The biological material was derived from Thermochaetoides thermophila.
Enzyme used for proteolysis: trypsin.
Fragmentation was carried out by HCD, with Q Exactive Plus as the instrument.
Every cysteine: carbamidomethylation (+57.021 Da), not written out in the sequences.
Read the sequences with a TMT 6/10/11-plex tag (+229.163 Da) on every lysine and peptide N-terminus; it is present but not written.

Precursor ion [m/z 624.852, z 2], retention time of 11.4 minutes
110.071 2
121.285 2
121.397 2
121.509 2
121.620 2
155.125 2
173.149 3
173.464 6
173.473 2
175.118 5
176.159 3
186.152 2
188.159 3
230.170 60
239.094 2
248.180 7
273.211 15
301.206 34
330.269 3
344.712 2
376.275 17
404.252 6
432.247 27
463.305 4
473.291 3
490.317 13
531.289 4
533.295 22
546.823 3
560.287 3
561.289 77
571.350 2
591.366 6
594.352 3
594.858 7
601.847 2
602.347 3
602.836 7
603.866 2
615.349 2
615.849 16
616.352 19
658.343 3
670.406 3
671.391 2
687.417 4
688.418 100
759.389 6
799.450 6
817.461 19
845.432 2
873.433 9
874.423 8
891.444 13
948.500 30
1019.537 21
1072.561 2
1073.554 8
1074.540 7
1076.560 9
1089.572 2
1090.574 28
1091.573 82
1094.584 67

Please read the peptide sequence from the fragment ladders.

The neutral mass calculated from the precursor m/z 624.852 and charge 2+ is 1247.689 Da.

Starting from water plus a proton (19.018), the y series reads from the C-terminus:
y1 376.275: +357.257 = K(+229.16)
y2 490.317: +114.042 = N
y3 591.366: +101.049 = T
y4 688.418: +97.052 = P
y5 817.461: +129.043 = E
y6 948.500: +131.039 = M
MH+ minus the last y ion: 300.20 = A with the terminal +229.16

b series read N-terminus first; origin at a proton (1.007):
b1 301.206: +300.199 = A with the terminal +229.16
b2 432.247: +131.041 = M
b3 561.289: +129.042 = E
b4 658.343: +97.054 = P
b5 759.389: +101.046 = T
b6 873.433: +114.044 = N
From the end of the b ladder to the whole peptide (MH+, less water): 357.25 = K(+229.16)

The matching sequence is AMEPTNK, which has a calculated mass of 1247.695 Da.

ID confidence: very high
Peak identities:
| m/z | ion |
|---|---|
| 376.275 | y1 |
| 490.317 | y2 |
| 591.366 | y3 |
| 688.418 | y4 |
| 344.712 | y4^2 |
| 817.461 | y5 |
| 948.500 | y6 |
| 301.206 | b1 |
| 432.247 | b2 |
| 561.289 | b3 |
| 658.343 | b4 |
| 759.389 | b5 |
| 873.433 | b6 |
| 473.291 | y2-NH3 |
| 670.406 | y4-H2O |
| 671.391 | y4-NH3 |
| 799.450 | y5-H2O |
| 273.211 | a1 |
| 404.252 | a2 |
| 533.295 | a3 |
| 845.432 | a6 |
| 615.849 | prec-H2O^2 |
| 230.170 | cleaved tag |
| 616.352 | prec-H2O^2 13C |